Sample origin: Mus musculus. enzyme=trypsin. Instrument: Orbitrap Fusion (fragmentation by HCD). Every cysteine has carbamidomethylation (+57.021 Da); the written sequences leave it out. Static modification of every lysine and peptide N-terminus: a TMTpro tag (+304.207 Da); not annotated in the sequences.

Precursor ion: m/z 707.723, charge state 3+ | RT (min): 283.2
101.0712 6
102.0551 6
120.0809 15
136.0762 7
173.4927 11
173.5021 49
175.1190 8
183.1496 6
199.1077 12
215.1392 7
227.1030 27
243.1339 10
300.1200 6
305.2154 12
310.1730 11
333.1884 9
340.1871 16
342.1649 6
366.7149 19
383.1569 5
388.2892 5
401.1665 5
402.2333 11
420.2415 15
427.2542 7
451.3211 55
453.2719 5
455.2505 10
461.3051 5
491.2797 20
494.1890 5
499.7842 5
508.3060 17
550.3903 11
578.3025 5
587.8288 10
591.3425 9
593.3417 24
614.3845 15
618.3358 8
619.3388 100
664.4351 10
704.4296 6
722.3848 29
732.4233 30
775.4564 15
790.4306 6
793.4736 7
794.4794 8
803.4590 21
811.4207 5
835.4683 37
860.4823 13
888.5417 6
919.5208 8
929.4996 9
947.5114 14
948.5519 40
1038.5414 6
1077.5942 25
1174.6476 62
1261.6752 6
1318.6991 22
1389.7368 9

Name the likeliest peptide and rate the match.
- DAQLAGSPELLEFLGTR: confident

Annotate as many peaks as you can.
b3 = 619.3388, y10 = 1174.6476, y8 = 948.5519, y7 = 835.4683, b4 = 732.4233, y6 = 722.3848, PE internal = 227.1030, y9 = 1077.5942, y5 = 593.3417, y12 = 1318.6991, b5 = 803.4590, b2 = 491.2797, PEL internal = 340.1871, b1 = 420.2415, imm F = 120.0809, b7 = 947.5114, b6 = 860.4823, cleaved tag = 305.2154, PE-28 internal = 199.1077, y10(2+) = 587.8288, EL internal = 243.1339, y13 = 1389.7368, a3 = 591.3425, b7-18 = 929.4996, y3 = 333.1884, y1 = 175.1190, a7 = 919.5208, EL-28 internal = 215.1392, a4 = 704.4296, imm Q = 101.0712, y11 = 1261.6752, imm E = 102.0551, PELL internal = 453.2719